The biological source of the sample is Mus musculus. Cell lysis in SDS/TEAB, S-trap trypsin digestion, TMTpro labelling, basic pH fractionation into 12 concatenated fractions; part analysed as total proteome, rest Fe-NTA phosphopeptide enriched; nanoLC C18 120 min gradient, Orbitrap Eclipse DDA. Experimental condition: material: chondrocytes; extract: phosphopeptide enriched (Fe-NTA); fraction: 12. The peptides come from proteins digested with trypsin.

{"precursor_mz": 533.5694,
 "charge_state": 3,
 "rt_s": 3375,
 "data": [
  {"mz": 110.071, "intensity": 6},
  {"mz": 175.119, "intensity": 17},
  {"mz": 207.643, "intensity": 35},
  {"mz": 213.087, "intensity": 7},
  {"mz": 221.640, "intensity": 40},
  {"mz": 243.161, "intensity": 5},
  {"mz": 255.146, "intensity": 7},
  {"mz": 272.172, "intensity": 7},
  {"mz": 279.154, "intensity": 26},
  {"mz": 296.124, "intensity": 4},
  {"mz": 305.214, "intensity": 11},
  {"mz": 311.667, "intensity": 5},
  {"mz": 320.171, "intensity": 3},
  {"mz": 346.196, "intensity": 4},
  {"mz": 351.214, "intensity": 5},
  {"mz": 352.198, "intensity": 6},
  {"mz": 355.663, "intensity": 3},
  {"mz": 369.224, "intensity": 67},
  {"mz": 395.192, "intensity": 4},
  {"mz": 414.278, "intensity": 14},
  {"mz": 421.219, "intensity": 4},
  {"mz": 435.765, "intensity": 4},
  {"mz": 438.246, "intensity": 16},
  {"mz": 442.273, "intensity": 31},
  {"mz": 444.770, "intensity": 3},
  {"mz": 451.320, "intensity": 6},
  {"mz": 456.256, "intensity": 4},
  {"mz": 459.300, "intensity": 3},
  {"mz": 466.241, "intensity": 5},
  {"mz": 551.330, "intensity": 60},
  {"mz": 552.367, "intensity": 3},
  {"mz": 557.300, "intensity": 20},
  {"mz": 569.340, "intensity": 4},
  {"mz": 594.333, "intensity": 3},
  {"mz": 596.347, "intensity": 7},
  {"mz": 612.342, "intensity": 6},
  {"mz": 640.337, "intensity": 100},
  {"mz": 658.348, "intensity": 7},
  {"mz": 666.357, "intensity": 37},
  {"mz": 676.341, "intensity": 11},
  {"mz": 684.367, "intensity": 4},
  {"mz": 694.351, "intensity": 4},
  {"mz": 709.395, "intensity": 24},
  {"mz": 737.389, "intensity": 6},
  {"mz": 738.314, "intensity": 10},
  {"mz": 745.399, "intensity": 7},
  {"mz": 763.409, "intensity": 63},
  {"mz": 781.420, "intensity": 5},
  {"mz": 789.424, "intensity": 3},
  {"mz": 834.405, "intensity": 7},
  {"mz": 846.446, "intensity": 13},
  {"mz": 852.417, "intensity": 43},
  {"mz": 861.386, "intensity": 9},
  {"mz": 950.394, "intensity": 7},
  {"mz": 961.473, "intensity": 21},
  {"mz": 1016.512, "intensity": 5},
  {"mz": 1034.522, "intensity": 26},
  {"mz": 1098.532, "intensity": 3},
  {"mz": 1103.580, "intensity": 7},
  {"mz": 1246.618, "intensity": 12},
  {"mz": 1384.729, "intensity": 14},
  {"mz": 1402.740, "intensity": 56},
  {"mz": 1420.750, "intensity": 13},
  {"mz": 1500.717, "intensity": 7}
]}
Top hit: (tmtpro)-HDT(ph)PDLS(ph)PPR - 0.99
PTMs: a TMTpro tag on the N-terminus, phosphorylation on T3 and phosphorylation on S7
Monoisotopic mass: 1597.6863 Da
Matched intensity: 63%
Backbone bonds with an ion: 7 of 9
Observed mass: 1597.686 Da
Assigned peaks: {"imm H": 110.07, "y1+": 175.12, "PD internal": 213.09, "b1++": 221.64, "y2-NH3+": 255.15, "y2+": 272.17, "b2++": 279.15, "cleaved tag": 305.21, "y3-H2O+": 351.21, "y3-NH3+": 352.20, "y3+": 369.22, "a1+": 414.28, "y4-H3PO4+": 438.25, "b1+": 442.27, "y5-H3PO4+": 551.33, "b2+": 557.30, "b3-H3PO4+": 640.34, "y6-H3PO4+": 666.36, "b4-H3PO4+": 737.39, "b3+": 738.31, "y7-H3PO4+": 763.41, "b5-H3PO4+": 852.42, "y7+": 861.39, "b5+": 950.39}